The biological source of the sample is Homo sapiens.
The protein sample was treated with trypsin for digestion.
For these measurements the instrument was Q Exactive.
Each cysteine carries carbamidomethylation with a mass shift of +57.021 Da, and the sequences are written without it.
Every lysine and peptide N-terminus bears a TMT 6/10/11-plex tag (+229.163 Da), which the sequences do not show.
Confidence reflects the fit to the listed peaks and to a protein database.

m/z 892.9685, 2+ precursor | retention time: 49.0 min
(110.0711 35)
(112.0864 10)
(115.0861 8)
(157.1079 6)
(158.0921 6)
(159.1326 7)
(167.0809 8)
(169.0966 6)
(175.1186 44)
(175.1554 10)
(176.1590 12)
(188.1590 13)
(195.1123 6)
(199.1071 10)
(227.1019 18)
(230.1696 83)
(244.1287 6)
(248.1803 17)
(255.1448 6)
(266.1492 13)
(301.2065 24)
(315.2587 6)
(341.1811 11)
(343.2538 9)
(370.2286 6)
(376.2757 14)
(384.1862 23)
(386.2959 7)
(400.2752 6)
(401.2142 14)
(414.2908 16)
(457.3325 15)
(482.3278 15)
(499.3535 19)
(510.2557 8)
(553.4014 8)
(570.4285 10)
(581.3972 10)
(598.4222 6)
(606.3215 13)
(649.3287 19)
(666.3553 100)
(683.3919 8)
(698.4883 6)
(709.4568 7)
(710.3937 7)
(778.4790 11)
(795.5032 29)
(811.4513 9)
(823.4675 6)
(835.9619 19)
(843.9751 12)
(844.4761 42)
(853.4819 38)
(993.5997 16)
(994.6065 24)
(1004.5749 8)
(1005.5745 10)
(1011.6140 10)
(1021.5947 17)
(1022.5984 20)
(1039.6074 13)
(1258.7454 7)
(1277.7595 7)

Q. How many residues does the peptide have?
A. Length: 13 residues.

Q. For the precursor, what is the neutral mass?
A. Multiplying (m/z − 1.00728) by 2 gives a neutral mass of 1783.922 Da.

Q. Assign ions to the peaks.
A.
666.36	y6+
230.17	whole tag
175.12	y1+
795.50	b5-H3PO4+
384.19	y3-NH3+
1022.60	b7-H3PO4+ 13C
499.35	b2+
649.33	y6-NH3+
1021.59	b7-H3PO4+
482.33	b2-NH3+
401.21	y3+
266.15	PPA internal
843.98	p-H3PO4++
581.40	b3-NH3+
570.43	a3+
112.09	Imm-R-NH3
343.25	b1+
709.46	b4-NH3+
598.42	b3+
157.11	y1-H2O+
315.26	a1+
158.09	y1-NH3+

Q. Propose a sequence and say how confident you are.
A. LRVQS(ph)PEPPAPER
ID confidence: 0.99